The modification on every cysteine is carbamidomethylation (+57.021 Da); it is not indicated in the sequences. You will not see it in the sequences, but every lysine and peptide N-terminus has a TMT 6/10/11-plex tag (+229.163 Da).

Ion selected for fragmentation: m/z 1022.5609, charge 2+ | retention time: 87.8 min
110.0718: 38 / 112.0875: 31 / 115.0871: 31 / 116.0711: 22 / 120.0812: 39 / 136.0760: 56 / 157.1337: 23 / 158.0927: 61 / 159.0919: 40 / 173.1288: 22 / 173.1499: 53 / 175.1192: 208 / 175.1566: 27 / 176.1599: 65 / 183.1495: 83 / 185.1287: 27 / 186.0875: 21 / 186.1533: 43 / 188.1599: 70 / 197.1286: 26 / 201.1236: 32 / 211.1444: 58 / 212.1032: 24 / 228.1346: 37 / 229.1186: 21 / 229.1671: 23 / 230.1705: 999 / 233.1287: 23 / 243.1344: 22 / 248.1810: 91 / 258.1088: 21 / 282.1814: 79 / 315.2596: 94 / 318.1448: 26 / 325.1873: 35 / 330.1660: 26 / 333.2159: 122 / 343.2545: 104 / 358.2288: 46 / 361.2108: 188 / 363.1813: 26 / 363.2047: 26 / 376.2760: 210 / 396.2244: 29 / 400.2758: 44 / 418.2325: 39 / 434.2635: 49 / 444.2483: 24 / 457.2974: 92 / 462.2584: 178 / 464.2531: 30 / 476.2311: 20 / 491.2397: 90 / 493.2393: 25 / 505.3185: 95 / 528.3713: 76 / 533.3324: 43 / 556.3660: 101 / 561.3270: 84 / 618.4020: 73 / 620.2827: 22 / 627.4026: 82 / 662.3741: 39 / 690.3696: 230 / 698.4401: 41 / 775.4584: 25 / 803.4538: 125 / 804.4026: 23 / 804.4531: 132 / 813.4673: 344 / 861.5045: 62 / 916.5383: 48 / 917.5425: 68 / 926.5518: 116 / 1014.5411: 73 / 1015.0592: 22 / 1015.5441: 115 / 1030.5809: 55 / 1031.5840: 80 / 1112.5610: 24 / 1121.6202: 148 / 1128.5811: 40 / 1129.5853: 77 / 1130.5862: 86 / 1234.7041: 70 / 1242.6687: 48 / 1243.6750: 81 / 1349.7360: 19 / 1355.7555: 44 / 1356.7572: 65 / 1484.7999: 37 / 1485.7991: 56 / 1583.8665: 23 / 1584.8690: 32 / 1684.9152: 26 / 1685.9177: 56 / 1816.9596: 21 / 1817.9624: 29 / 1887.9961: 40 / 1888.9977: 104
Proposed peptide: MTVELINPIAIEQGMR 0.99
Molecular formula: C86[13C]4H155N22[15N]O26S2; Matched intensity: 41%; Backbone bonds with an ion: 12 of 15; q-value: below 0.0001; Observed mass: 2043.107 Da
Matched peaks: 112.09 [immonium R-NH3]; 158.09 [y(1)-NH3]; 175.12 [y(1)]; 230.17 [intact tag]; 282.18 [int PIA]; 325.19 [int INP]; 330.17 [int TVE]; 333.22 [a(1)]; 361.21 [b(1)]; 363.18 [y(3)]; 396.22 [int NPIA]; 434.26 [a(2)]; 444.25 [b(2)-H2O]; 462.26 [b(2)]; 491.24 [y(4)]; 533.33 [a(3)]; 561.33 [b(3)]; 620.28 [y(5)]; 662.37 [a(4)]; 690.37 [b(4)]; 775.46 [a(5)]; 803.45 [b(5)]; 804.40 [y(7)]; 916.54 [b(6)]; 1014.54 [y(9)]; 1030.58 [b(7)]; 1128.58 [y(10)]

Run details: Source organism: Synechococcus elongatus PCC 7942 = FACHB-805. Conditions of this sample: strain: PCC 7942. Digested with trypsin. These spectra were measured on Q Exactive HF.